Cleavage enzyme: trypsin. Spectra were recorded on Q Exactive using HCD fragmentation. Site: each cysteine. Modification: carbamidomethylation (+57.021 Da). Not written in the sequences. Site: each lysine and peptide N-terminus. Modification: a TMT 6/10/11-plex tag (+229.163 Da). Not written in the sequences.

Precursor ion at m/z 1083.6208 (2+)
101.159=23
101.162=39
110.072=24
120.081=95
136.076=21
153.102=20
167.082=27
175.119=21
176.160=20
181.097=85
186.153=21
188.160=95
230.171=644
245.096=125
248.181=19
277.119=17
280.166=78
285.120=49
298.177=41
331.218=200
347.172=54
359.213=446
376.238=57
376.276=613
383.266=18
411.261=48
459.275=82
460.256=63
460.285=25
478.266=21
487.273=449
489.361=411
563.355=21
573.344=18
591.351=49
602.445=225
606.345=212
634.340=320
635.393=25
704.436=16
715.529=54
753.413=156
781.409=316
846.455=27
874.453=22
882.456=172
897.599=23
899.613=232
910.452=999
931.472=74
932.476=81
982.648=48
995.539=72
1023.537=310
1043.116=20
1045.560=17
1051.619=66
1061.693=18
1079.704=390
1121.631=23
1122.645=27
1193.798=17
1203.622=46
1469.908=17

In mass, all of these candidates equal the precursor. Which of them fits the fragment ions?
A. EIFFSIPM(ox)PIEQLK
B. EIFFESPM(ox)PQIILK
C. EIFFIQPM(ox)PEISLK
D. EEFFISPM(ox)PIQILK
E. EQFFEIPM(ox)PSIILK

EQFFEIPM(ox)PSIILK, labeled E. Number of matched b and y ions: 3 for A, 5 for B, 3 for C, 4 for D and 11 for E.

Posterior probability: 99%
Peak labels:
* 910.452 = b_5
* 230.171 = tag ion
* 376.276 = y_1
* 487.273 = b_2
* 359.213 = b_1
* 489.361 = y_2
* 1079.704 = y_8-CH4SO
* 634.340 = b_3
* 781.409 = b_4
* 1023.537 = b_6
* 899.613 = y_6
* 602.445 = y_3
* 606.345 = a_3
* 331.218 = a_1
* 882.456 = a_5
* 753.413 = a_4
* 245.096 = internal-PM(ox)
* 120.081 = immonium F
* 459.275 = a_2
* 280.166 = internal-PSI-H2O
* 995.539 = a_6
* 1051.619 = prec-CH4SO++
* 715.529 = y_4
* 982.648 = y_7-CH4SO
* 411.261 = internal-PSII
* 1203.622 = b_8-CH4SO
* 298.177 = internal-PSI
* 563.355 = y_8-H2O++
* 277.119 = internal-FE